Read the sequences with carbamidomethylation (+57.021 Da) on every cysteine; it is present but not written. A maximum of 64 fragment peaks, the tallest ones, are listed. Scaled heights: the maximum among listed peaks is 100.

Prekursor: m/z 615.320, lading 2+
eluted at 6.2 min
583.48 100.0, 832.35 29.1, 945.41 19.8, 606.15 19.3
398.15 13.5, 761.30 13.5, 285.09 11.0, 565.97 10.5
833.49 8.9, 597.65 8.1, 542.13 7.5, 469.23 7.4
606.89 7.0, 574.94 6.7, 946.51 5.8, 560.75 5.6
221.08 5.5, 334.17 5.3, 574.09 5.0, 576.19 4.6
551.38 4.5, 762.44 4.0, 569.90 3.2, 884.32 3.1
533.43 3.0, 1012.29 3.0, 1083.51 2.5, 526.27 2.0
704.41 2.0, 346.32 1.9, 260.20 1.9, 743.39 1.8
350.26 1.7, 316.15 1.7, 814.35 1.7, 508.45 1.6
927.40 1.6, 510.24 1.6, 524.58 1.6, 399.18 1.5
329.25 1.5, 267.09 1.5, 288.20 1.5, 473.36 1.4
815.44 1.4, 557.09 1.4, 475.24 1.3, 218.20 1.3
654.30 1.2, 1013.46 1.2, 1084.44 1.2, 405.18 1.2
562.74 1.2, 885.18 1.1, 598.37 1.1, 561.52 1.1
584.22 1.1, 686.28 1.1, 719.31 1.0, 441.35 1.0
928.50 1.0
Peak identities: 704.41 is y6, 761.30 is y7 +G, 832.35 is y8 +A, 945.41 is y9 +L, 285.09 is b2 +M[+15.9949]H, 398.15 is b3 +L, 469.23 is b4 +A, 526.27 is b5 +G, 884.32 is b8 +KTE, 1012.29 is b9 +Q, 1083.51 is b10 +A, 606.15 is prec-H2O++, 399.18 is b3 M+1, 762.44 is y7 M+1, 833.49 is y8 M+1, 885.18 is b8 M+1, 946.51 is y9 M+1, 1013.46 is b9 M+1, 1084.44 is b10 M+1
Proposed peptides:
1. M[+15.9949]HLAGKTEQAK	98%
Modified residues: oxidation on M1
Chemical formula: C51H88N16O17S
Share of listed intensity explained: 41%
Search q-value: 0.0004
Protein match: 28 kDa heat- and acid-stable phosphoprotein (PDAP1, Q13442)
Measured neutral mass: 1228.625 Da
Order taken from the database: M1-H2, K6-E8

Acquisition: Sample: Homo sapiens. Recorded for this sample: material: cultured cells; health: colorectal cancer; mixed cell lines: SW480 (non-metastatic) and SW620 (metastatic). The peptides come from proteins digested with trypsin. The instrument was LTQ Orbitrap Velos. MS2 resolution: low (0.5 m/z tolerance).